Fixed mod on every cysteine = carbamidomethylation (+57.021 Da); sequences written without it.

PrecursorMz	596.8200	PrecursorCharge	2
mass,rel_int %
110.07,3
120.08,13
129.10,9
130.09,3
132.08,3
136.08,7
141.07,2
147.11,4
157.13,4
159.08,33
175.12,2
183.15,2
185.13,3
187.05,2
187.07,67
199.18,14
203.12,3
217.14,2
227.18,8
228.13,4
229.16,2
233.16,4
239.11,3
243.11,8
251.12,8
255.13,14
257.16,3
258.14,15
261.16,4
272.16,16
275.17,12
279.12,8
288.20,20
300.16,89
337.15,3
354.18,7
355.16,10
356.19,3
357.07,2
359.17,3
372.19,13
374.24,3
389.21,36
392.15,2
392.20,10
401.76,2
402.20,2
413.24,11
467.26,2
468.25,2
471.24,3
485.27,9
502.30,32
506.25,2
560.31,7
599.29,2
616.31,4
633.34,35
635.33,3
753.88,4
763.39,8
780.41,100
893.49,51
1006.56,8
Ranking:
#1 DALLFMLNQK 0.90
PTMs: none | Formula: C54H89N13O15S | Theoretical neutral mass: 1191.6322 Da | Species: Homo sapiens | Precursor neutral mass: 1191.625 Da | Order taken from the database: D1-A2
Marked peaks: {"120.08": "immonium F", "129.10": "y1-H2O", "130.09": "y1-NH3", "147.11": "y1", "157.13": "int(AL-CO)", "159.08": "a2", "185.13": "int(AL)", "187.07": "b2", "199.18": "int(LL-CO)", "227.18": "int(LL)", "228.13": "int(LN)", "233.16": "int(LF-CO)", "243.11": "int(NQ)", "251.12": "int(FM-CO)", "257.16": "y2-H2O", "258.14": "y2-NH3", "261.16": "int(LF)", "272.16": "a3", "275.17": "y2", "279.12": "int(FM)", "300.16": "b3", "356.19": "int(LNQ)", "359.17": "int(MLN)", "372.19": "y3-NH3", "374.24": "int(LLF)", "389.21": "y3", "392.20": "int(LFM)", "413.24": "b4", "485.27": "y4-NH3", "502.30": "y4", "560.31": "b5", "616.31": "y5-NH3", "633.34": "y5", "763.39": "y6-NH3", "780.41": "y6", "893.49": "y7"}

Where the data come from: Source organism: Homo sapiens. Fragmentation: HCD.